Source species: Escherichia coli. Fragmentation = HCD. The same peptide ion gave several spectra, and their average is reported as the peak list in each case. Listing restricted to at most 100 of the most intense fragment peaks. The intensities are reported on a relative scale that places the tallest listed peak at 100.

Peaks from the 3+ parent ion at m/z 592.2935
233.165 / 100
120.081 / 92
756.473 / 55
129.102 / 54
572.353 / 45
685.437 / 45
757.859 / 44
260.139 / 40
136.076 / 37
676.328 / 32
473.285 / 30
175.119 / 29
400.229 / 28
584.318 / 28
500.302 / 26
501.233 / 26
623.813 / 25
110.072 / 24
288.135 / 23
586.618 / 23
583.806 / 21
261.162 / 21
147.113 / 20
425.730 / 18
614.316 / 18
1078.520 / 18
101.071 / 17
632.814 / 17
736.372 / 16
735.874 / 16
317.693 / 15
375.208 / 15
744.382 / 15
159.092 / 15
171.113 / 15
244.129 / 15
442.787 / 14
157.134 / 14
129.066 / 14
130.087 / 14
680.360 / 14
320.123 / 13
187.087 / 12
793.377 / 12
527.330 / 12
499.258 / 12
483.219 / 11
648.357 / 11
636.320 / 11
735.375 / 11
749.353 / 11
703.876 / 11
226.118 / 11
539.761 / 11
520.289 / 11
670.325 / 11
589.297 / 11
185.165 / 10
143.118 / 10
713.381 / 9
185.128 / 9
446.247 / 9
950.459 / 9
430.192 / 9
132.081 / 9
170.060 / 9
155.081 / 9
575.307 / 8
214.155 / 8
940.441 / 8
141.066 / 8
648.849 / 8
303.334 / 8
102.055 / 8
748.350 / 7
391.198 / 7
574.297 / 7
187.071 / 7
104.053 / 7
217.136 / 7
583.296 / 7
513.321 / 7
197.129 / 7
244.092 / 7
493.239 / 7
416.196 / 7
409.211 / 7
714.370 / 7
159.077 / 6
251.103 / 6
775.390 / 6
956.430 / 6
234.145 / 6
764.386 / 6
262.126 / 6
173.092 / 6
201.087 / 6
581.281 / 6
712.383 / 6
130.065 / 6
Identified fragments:
ion	m/z
y1	147.113
y2	234.145
y4	499.258
y5	636.320
y6	764.386
y7	950.459
y9	1078.520
y9++	539.761
y10++	589.297
y11++	632.814
y12++	676.328
y13++	757.859
b2	261.162
y1-H2O	129.102
y1-NH3	130.087
y3-NH3++	173.092
y11-H2O++	623.813
y13-NH3++	749.353
b4-H2O	493.239
b7-H2O	736.372
a2	233.165
parent-NH3+++	586.618
int. SVG-H2O	226.118
int. SVG	244.129
imm(Q)	101.071
imm(H)	110.072
imm(F)	120.081
imm(Y)	136.076
imm(W)	159.092
Suggested sequence: FIYSSVGAWQHHQSK (confidence 99%)
Modified residues: none
Elemental formula: C82H115N23O22
From protein: Protein YfgG (yfgG, P64545)
Protein positions: 33-47
Species: Escherichia coli